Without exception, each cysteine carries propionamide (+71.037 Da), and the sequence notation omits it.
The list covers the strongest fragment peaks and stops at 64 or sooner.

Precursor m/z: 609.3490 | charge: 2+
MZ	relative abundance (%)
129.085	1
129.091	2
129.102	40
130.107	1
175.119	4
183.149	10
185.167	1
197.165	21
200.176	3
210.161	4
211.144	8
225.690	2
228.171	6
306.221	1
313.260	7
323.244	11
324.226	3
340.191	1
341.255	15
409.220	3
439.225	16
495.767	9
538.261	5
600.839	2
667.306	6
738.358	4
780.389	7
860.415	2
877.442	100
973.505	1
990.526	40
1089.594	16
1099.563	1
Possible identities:
#1 KVLPLEEAYR | secure
Modified residues: none | Theoretical neutral mass: 1216.6816 Da | Matched intensity: 76% | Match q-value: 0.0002 | Protein: EH domain-containing protein 4 (Ehd4, Q9EQP2) | Residues: 35-44 | Protein's organism: Mus musculus | Order not shown by the fragments: A8-Y9
Ion assignments:
- y1, 175.119
- a2, 200.176
- b2-H2O, 210.161
- b2-NH3, 211.144
- b2, 228.171
- a3, 313.260
- b3-H2O, 323.244
- b3-NH3, 324.226
- b3, 341.255
- y3, 409.220
- y7 2+, 439.225
- y8 2+, 495.767
- y4, 538.261
- precursor-NH3 2+, 600.839
- y5, 667.306
- y6, 780.389
- y7-NH3, 860.415
- y7, 877.442
- y8-NH3, 973.505
- y8, 990.526
- y9, 1089.594

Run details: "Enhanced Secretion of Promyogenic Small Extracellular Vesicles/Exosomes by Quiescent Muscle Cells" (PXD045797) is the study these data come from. The sample material stems from Mus musculus. Exosome pellets from ultracentrifugation, lysed, 50 µg run on SDS-PAGE, lanes cut into 10 slices, reduced, alkylated, in-gel trypsin digest, C18 tip desalting; nanoLC on PepMap C18 25 cm column, 60 min gradient, Orbitrap Exploris 240. Conditions of this sample: strain: C2C12A2 myoblast subclone; material: small extracellular vesicles (exosomes) from culture supernatant; extract: ultracentrifugation exosome pellet, SDS-PAGE in-gel trypsin digest. The proteins had been digested by trypsin. The measurements used Orbitrap Exploris 240 as the mass spectrometer and HCD for fragmentation.